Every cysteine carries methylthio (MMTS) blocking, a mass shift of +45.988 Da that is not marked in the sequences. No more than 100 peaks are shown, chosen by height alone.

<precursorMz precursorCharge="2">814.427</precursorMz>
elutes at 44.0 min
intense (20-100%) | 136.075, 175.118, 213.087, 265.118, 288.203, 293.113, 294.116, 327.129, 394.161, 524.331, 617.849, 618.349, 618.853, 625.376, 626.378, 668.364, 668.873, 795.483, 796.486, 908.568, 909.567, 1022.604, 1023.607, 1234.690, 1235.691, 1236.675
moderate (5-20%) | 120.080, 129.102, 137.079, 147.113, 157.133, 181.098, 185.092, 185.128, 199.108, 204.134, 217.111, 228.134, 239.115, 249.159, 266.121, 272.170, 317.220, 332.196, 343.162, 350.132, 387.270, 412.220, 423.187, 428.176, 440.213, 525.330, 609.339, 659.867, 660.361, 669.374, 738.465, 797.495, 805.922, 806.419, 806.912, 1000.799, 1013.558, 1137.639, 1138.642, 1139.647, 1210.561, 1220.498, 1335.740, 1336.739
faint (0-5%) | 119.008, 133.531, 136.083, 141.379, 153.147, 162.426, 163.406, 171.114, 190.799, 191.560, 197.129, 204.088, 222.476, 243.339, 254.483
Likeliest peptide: YETPDNLGITHVLR - 99%
Share of listed intensity explained: 68%
Source protein: Cytochrome b-c1 complex subunit 2, mitochondrial (LOC103510564, A0A3Q0J125)
Position in protein: 65-78
Protein's organism: Diaphorina citri
Neutral mass: 1626.839 Da
Fragment assignments: 136.075 is immonium Y | 137.079 is immonium Y M+1 | 171.114 is internal LG | 175.118 is y1+ | 181.098 is internal TP-H2O | 185.092 is internal PD-CO | 199.108 is internal TP | 213.087 is internal PD | 228.134 is internal NL | 239.115 is internal TH | 265.118 is a2+ | 266.121 is a2+ M+1 | 288.203 is y2+ | 293.113 is b2+ | 294.116 is b2+ M+1 | 327.129 is internal PDN | 343.162 is internal DNL | 387.270 is y3+ | 394.161 is b3+ | 428.176 is internal TPDN | 440.213 is internal PDNL | 524.331 is y4+ | 525.330 is y4+ M+1 | 609.339 is y11-NH3++ | 617.849 is y11++ | 625.376 is y5+ | 626.378 is y5+ M+1 | 738.465 is y6+ | 795.483 is y7+ | 796.486 is y7+ M+1 | 797.495 is y7+ M+2 | 908.568 is y8+ | 909.567 is y8+ M+1 | 1022.604 is y9+ | 1023.607 is y9+ M+1 | 1137.639 is y10+ | 1138.642 is y10+ M+1 | 1139.647 is y10+ M+2 | 1234.690 is y11+ | 1235.691 is y11+ M+1 | 1335.740 is y12+ | 1336.739 is y12+ M+1

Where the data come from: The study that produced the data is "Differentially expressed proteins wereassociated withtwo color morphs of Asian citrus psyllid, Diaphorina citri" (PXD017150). Source organism: Diaphorina citri. Protein digestion was performed with trypsin. Run on Q Exactive.